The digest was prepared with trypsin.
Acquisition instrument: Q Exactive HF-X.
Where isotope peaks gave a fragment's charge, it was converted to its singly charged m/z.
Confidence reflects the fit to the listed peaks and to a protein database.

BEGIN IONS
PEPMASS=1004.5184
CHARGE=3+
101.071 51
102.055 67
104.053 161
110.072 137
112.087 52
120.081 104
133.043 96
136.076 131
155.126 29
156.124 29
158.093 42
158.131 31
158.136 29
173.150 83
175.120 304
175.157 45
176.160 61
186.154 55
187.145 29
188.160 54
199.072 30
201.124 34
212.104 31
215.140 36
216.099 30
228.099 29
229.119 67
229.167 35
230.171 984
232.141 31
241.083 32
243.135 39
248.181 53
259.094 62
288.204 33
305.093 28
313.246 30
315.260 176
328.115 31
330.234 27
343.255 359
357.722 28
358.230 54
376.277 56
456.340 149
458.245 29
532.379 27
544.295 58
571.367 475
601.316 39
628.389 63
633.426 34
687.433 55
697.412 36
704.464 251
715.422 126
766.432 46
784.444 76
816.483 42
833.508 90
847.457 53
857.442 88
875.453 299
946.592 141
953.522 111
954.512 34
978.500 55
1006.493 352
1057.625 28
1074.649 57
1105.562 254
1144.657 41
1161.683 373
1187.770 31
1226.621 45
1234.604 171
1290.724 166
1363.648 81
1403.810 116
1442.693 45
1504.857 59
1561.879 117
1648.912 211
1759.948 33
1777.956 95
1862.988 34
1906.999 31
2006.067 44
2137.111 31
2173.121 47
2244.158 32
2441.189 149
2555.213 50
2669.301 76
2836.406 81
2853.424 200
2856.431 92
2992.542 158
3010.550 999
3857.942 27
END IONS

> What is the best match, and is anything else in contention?
* [TMT6plex]-LLDGSC[Carbamidomethyl]MVEESGTLESQLEATK[TMT6plex]R: 99%

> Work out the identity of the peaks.
- 175.120: y1
- 532.379: y2
- 633.426: y3
- 704.464: y4
- 833.508: y5
- 946.592: y6
- 1074.649: y7
- 1161.683: y8
- 1290.724: y9
- 1403.810: y10
- 1504.857: y11
- 1561.879: y12
- 1648.912: y13
- 1777.956: y14
- 1906.999: y15
- 2006.067: y16
- 2137.111: y17
- 2441.189: y20
- 2669.301: y22
- 343.255: b1
- 456.340: b2
- 571.367: b3
- 628.389: b4
- 715.422: b5
- 875.453: b6
- 1006.493: b7
- 1105.562: b8
- 1234.604: b9
- 1363.648: b10
- 158.093: y1-NH3
- 687.433: y4-NH3
- 816.483: y5-NH3
- 1057.625: y7-NH3
- 1144.657: y8-NH3
- 1759.948: y14-H2O
- 697.412: b5-H2O
- 857.442: b6-H2O
- 315.260: a1
- 847.457: a6
- 978.500: a7
- 187.145: internal-TL-CO
- 201.124: internal-LD-CO
- 215.140: internal-TL
- 216.099: internal-SQ
- 229.119: internal-LD
- 241.083: internal-EE-H2O
- 243.135: internal-LE
- 259.094: internal-EE
- 305.093: internal-GSC[Carbamidomethyl]
- 101.071: imm. Q
- 102.055: imm. E
- 104.053: imm. M
- 112.087: imm. R-NH3
- 133.043: imm. C(cam)
- 230.171: intact tag

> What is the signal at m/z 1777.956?
The peak at m/z 1777.956 is the ion y14, which here means the last 14 residues (ESGTLESQLEATKR), charge 1+.

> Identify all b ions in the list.
b1, b2, b3, b4, b5, b6, b7, b8, b9 and b10.

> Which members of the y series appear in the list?
y1, y2, y3, y4, y5, y6, y7, y8, y9, y10, y11, y12, y13, y14, y15, y16, y17, y20 and y22.